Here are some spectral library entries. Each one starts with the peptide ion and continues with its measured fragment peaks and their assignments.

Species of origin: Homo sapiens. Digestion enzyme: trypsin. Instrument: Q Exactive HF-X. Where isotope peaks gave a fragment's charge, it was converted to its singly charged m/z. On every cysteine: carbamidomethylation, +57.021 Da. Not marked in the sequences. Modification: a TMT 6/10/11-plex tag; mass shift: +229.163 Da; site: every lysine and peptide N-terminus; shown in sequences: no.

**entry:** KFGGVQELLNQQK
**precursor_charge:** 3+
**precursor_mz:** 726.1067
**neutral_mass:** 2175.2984
Mass;rel. int.;Ion
101.0712;54;Q immonium
110.0715;100;
120.0811;104;F immonium
136.0761;98;
173.1501;46;
175.1195;67;
230.1710;559;cleaved tag
248.1816;71;
376.2769;251;y1
487.3090;49;y2-NH3
504.3359;162;y2
559.4349;41;a1
587.4301;78;b1
614.3853;32;y3-H2O
615.3677;63;
632.3945;89;y3
729.4119;50;y4-NH3
746.4382;196;y4
757.4066;34;
791.5219;33;b3
848.5416;153;b4
859.5232;97;y5
919.6157;239;a5
947.6101;156;b5
964.6370;41;
972.6077;32;y6
1047.6750;129;a6
1075.6700;425;b6
1176.7181;285;a7
1204.7130;999;b7
1271.7894;32;
1289.8014;80;a8
1317.7972;351;b8
1430.8811;67;b9
1544.9218;55;b10
1572.8541;59;y12-NH3
2002.1621;42;
2019.1895;83;
2159.2864;60;
2176.3181;67;parent
Confidence in the match: secure

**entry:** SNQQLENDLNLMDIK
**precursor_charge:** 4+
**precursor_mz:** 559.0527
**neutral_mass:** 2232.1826
Mass;rel. int.;Ion
101.0711;118;Q immonium
104.0530;206;M immonium
200.1399;66;internal LN-CO
201.1239;166;
226.0829;155;
228.1351;99;internal LN
230.0779;134;internal ND
230.1709;493;cleaved tag
243.1347;76;internal LE
317.2032;185;b1
341.1100;142;internal END-H2O
343.1624;111;internal NDL
343.2552;111;
359.1207;110;internal END
376.2769;999;y1
430.2873;236;
431.2463;470;b2
448.2731;372;
472.2052;64;internal LEND
489.3612;722;y2
531.3100;301;a3
531.3357;346;
541.3201;73;
542.2787;231;b3-NH3
576.3323;211;
604.3885;820;y3
625.3162;71;
653.3110;108;
659.3694;120;a4
670.3375;160;b4-NH3
687.3643;804;b4
721.3732;77;
735.4295;298;y4
738.3998;69;
755.4270;80;
783.4210;97;b5-NH3
800.4490;338;b5
929.4918;180;b6
1141.5363;107;b8-NH3
1158.5627;305;b8
Confidence in the match: secure